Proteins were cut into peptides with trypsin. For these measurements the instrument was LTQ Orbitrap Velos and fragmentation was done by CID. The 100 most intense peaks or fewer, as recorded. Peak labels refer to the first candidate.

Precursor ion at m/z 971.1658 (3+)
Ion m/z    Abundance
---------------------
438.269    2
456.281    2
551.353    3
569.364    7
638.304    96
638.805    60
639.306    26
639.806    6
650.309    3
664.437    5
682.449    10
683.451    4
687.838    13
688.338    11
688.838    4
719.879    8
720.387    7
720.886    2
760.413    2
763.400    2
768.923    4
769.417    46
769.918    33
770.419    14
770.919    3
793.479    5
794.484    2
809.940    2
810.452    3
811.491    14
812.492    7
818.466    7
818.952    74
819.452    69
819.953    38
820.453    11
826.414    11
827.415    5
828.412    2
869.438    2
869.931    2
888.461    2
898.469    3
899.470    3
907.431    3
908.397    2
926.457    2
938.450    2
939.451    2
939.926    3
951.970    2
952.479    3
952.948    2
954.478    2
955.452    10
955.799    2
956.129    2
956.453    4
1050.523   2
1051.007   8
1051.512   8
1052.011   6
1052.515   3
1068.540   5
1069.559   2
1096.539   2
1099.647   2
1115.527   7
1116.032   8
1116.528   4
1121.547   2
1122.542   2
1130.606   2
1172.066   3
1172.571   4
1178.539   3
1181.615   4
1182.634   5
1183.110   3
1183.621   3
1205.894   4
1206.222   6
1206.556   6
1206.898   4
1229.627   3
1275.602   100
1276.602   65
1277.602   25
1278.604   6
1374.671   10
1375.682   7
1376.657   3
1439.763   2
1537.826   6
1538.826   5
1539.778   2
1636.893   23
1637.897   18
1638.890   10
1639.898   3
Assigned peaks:
1275.60	y_11
638.30	y_11²⁺
1276.60	y_11 M+1
638.81	y_11²⁺ M+1
639.31	y_11²⁺ M+2
1277.60	y_11 M+2
1636.89	b_17
1637.90	b_17 M+1
811.49	b_8
687.84	y_12²⁺
688.34	y_12²⁺ M+1
682.45	b_7
1638.89	b_17 M+2
1374.67	y_12
1051.51	y_20²⁺ M+1
1116.03	y_21²⁺ M+1
1051.01	y_20²⁺
812.49	b_8 M+1
1115.53	y_21²⁺
1375.68	y_12 M+1
569.36	b_6
1278.60	y_11 M+3
1537.83	b_16
639.81	y_11²⁺ M+3
1052.01	y_20²⁺ M+2
664.44	b_7-H2O
793.48	b_8-H2O
1538.83	b_16 M+1
1116.53	y_21²⁺ M+2
1172.57	y_22²⁺ M+1
688.84	y_12²⁺ M+2
683.45	b_7 M+1
551.35	b_6-H2O
1052.52	y_20²⁺ M+3
1639.90	b_17 M+3
1178.54	y_10
1172.07	y_22²⁺
952.95	y_18²⁺
456.28	b_5
438.27	b_5-H2O
794.48	b_8-H2O M+1
Peptide call: TVAALILEPVAGN(deam)MGVVPPDEEFLMAAR (0.85)
Molecular formula: C130H211N31O40S2
Backbone bonds with an ion: 8 of 27
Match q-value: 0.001
Order not shown by the fragments: T1-L5, P9-V10, A11-V16, P19-R28